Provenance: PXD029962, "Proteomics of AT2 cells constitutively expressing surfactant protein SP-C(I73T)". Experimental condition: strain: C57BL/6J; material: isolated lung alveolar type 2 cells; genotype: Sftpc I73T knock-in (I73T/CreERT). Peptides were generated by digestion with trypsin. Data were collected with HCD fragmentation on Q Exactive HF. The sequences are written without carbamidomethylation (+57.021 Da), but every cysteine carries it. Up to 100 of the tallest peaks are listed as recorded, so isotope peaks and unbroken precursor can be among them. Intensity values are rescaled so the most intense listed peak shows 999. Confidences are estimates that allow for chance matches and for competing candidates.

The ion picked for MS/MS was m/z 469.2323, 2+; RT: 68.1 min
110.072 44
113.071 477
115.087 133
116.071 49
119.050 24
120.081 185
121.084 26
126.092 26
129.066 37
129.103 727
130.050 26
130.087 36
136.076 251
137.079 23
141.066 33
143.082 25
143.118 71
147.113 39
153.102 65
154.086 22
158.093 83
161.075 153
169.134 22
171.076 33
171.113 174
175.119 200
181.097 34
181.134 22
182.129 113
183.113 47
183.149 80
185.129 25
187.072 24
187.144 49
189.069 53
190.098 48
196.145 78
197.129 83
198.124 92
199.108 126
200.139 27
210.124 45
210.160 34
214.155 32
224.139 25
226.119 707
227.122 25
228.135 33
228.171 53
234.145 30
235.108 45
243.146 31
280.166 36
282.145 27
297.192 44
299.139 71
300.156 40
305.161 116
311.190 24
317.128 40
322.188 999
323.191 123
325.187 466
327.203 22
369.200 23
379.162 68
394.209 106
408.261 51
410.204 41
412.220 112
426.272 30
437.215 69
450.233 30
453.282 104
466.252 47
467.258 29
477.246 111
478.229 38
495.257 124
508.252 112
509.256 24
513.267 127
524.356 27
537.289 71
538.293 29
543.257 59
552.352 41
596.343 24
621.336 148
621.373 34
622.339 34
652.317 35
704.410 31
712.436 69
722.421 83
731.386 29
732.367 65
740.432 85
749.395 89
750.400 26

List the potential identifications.
GMQLADFR [almost certain, 99%]

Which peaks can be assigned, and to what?
322.188 [y2+]; 175.119 [y1+]; 120.081 [imm. F]; 161.075 [a2+]; 621.336 [y5+]; 323.191 [y2+ isotope]; 305.161 [y2-NH3+]; 508.252 [y4+]; 749.395 [y6+]; 158.093 [y1-NH3+]; 437.215 [y3+]; 732.367 [y6-NH3+]; 189.069 [b2+]; 317.128 [b3+]; 300.156 [internal-LAD]; 622.339 [y5+ isotope]; 731.386 [y6-H2O+]; 121.084 [imm. F isotope]; 750.400 [y6+ isotope]; 509.256 [y4+ isotope]
Another precursor seems to contribute: YYVTIIDAPGHR, 3+, precursor 468.91. Ions: 369.200 [y3+]; 466.252 [y4+]; 537.289 [y5+]; 652.317 [y6+]